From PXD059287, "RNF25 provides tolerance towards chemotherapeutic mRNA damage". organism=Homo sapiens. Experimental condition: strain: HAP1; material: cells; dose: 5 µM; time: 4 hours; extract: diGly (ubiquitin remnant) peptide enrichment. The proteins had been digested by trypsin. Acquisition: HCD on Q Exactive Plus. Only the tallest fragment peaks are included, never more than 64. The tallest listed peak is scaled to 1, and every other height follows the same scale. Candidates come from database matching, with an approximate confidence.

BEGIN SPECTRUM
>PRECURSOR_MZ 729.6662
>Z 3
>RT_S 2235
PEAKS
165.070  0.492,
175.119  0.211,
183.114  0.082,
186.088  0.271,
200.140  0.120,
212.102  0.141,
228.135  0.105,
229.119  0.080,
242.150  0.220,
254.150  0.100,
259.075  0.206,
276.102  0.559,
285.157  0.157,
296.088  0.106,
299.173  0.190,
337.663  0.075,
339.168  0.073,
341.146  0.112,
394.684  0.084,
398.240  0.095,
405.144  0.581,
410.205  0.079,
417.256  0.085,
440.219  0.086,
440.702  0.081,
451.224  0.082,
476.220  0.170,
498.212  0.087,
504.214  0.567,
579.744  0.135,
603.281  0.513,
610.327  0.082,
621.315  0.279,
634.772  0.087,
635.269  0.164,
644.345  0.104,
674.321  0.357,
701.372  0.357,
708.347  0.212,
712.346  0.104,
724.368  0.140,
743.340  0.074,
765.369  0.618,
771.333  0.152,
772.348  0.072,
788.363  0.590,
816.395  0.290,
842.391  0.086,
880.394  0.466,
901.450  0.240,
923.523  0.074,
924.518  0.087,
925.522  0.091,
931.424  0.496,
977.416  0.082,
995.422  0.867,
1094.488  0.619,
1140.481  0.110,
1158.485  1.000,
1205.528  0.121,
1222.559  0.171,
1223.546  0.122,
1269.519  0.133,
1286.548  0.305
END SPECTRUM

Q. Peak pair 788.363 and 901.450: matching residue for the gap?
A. They sit 113.087 apart, and that matches leucine or isoleucine (L/I) (residue mass 113.084).

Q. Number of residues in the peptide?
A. 18 residues in total.

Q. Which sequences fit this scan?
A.
#1 M[Oxidation]QEVVANLQYDDGSGM[Oxidation]K[GG]R (high)

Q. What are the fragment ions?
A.
- 175.119: y1
- 417.256: y2
- 621.315: y4
- 708.347: y5
- 765.369: y6
- 880.394: y7
- 440.702: y7++
- 995.422: y8
- 498.212: y8++
- 1158.485: y9
- 579.744: y9++
- 1286.548: y10
- 842.391: y14++
- 276.102: b2
- 405.144: b3
- 504.214: b4
- 603.281: b5
- 674.321: b6
- 788.363: b7
- 901.450: b8
- 644.345: y5-CH4SO
- 701.372: y6-CH4SO
- 816.395: y7-CH4SO
- 931.424: y8-CH4SO
- 977.416: y8-H2O
- 1094.488: y9-CH4SO
- 1140.481: y9-H2O
- 1269.519: y10-NH3
- 634.772: y10-H2O++
- 635.269: y10-NH3++
- 212.102: b2-CH4SO
- 259.075: b2-NH3
- 341.146: b3-CH4SO
- 724.368: b7-CH4SO
- 771.333: b7-NH3
- 476.220: a4
- 186.088: internal-AN
- 200.140: internal-NL-CO
- 228.135: internal-NL
- 229.119: internal-EV
- 242.150: internal-LQ
- 285.157: internal-VAN
- 299.173: internal-ANL
- 398.240: internal-VANL